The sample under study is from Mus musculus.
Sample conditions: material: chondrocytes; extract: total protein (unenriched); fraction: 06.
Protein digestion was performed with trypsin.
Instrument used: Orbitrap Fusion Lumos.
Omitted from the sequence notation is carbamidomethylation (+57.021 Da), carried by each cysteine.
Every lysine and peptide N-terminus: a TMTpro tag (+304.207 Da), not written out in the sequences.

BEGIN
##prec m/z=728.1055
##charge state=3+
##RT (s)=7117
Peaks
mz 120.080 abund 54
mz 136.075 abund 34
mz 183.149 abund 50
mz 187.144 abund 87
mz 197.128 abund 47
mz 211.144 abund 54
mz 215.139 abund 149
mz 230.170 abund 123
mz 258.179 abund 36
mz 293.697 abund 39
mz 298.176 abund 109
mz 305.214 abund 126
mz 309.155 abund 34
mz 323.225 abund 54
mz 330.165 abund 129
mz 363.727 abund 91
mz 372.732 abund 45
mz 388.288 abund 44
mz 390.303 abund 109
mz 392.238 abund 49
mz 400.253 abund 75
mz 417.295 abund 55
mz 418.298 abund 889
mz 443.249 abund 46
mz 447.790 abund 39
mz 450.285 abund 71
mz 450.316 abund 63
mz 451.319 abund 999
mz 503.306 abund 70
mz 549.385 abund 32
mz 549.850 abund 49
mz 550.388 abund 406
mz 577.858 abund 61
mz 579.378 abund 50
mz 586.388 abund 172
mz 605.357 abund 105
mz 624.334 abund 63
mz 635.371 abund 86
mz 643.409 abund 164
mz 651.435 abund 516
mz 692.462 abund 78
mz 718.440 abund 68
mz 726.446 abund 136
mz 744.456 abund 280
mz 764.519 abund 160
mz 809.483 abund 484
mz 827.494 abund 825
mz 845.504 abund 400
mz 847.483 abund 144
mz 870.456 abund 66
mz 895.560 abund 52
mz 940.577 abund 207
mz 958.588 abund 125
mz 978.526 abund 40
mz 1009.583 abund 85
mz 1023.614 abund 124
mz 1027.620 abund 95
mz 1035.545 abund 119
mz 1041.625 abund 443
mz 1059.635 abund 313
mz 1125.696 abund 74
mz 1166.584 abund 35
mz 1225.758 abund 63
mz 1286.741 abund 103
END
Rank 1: IPAGTTLTLDMLTVK
Confidence: very strong
Chemical formula: C86[13C]14H174N18[15N]4O28S; Precursor mass error: +0.3 ppm; Intensity explained: 68%; Cleavages seen: 12 of 14; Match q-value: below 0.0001; Protein: N-acetylneuraminate-9-phosphate synthase (Nans, Q99J77); Protein positions: 301-315; Organism: Mus musculus; Order not fixed by the main ion series: P2-A3, L9-D10
Ion assignments: {"451.319": "y1", "550.388": "y2", "651.435": "y3", "764.519": "y4", "895.560": "y5", "418.298": "b1", "586.388": "b3", "643.409": "b4", "744.456": "b5", "845.504": "b6", "958.588": "b7", "1059.635": "b8", "726.446": "b5-H2O", "827.494": "b6-H2O", "940.577": "b7-H2O", "1041.625": "b8-H2O", "390.303": "a1", "187.144": "int TL-CO", "197.128": "int TL-H2O", "215.139": "int TL", "330.165": "int TLD", "443.249": "int LTLD", "305.214": "whole tag"}
Probable co-eluting peptide: GATALEMGMPLLLQK [z=3] - y2 579.378, b4 605.357, y3 692.462, b5 718.440, b6 847.483, b7 978.526, b8 1035.545, b9 1166.584